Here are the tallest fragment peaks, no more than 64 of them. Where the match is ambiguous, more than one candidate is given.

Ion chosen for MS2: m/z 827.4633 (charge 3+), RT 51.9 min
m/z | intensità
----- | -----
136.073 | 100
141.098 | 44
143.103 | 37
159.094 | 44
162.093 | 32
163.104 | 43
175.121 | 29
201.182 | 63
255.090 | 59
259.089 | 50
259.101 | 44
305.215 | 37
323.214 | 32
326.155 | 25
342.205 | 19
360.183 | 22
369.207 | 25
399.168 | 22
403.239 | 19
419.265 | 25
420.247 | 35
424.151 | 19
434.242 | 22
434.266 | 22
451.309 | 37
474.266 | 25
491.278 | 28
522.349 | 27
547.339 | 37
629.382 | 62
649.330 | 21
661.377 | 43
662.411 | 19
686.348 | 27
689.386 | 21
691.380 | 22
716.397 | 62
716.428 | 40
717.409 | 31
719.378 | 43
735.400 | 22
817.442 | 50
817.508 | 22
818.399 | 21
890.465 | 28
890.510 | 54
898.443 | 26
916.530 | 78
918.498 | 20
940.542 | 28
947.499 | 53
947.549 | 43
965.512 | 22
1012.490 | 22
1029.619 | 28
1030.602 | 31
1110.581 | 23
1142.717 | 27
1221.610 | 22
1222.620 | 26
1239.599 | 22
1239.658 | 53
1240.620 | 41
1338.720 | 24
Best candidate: [+304.2054]-ELNTQGYEVILVTSGAVGLGR 0.99
Mods: an iTRAQ 8-plex tag on the N-terminus
Chemical formula: C102[13C]7H182N29[15N]O35
Calculated mass: 2479.3589 Da
Precursor error: +3.7 ppm
Share of listed intensity explained: 26%
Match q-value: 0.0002
Observed mass: 2479.368 Da
Ion assignments: 175.12 y1 +R; 629.38 y7; 716.40 y8 +S; 817.44 y9 +T; 916.53 y10 +V; 1029.62 y11 +L; 547.34 b2 +[+304.2054]-EL; 661.38 b3 +N; 947.50 b6 +TQG; 1110.58 b7 +Y; 1239.60 b8 +E; 1221.61 b8-H2O; 305.22 intact tag; 1222.62 b8-H2O iso1

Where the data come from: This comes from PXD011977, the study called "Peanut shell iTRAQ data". Sample: Arachis hypogaea. Experimental condition: run type: fraction series; material: shell; extract: high-pH reversed-phase peptide fraction; itraq channels: mixed treatment conditions. Protease used: trypsin. The instrument used was TripleTOF 5600.